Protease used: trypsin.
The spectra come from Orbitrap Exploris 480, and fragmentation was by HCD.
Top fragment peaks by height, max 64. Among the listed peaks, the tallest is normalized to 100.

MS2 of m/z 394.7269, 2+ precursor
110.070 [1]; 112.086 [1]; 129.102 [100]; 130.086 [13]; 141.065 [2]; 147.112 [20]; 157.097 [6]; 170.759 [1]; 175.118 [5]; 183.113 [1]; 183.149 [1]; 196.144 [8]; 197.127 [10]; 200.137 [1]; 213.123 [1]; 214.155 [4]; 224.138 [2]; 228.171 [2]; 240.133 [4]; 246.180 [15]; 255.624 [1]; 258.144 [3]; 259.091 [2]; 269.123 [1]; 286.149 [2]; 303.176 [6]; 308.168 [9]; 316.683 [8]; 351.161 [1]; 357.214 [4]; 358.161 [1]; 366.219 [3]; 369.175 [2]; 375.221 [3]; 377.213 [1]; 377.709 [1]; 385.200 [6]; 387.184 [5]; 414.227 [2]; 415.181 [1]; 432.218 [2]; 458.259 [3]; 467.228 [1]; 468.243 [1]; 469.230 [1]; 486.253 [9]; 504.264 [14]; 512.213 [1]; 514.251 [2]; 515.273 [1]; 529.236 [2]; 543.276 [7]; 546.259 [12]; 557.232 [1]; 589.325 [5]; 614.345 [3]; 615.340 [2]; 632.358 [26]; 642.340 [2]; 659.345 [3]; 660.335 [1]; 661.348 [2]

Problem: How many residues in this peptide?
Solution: 7 residues long.

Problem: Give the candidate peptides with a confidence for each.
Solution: GVKEEVK - very high

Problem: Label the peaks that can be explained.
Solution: 129.102 -> a2+, 130.086 -> y1-NH3+, 147.112 -> y1+, 157.097 -> b2+, 228.171 -> y2-H2O+, 240.133 -> int. KE-H2O, 246.180 -> y2+, 258.144 -> int. KE, 259.091 -> int. EE, 308.168 -> y5-NH3++, 316.683 -> y5++, 357.214 -> y3-H2O+, 358.161 -> int. EEV, 366.219 -> y6++, 369.175 -> int. KEE-H2O, 375.221 -> y3+, 387.184 -> int. KEE, 486.253 -> y4-H2O+, 504.264 -> y4+, 543.276 -> b5+, 614.345 -> y5-H2O+, 632.358 -> y5+, 642.340 -> b6+

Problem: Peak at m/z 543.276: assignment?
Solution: The ion observed at m/z 543.276 is b5+. It represents the first 5 residues (GVKEE), charge 1+.

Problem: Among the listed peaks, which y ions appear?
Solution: y1, y2, y3, y4, y5 and y6.

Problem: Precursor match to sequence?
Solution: That is an error of -6.0 ppm, since the calculated m/z is 394.7293.

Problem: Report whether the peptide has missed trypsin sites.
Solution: After K3; 1 in total.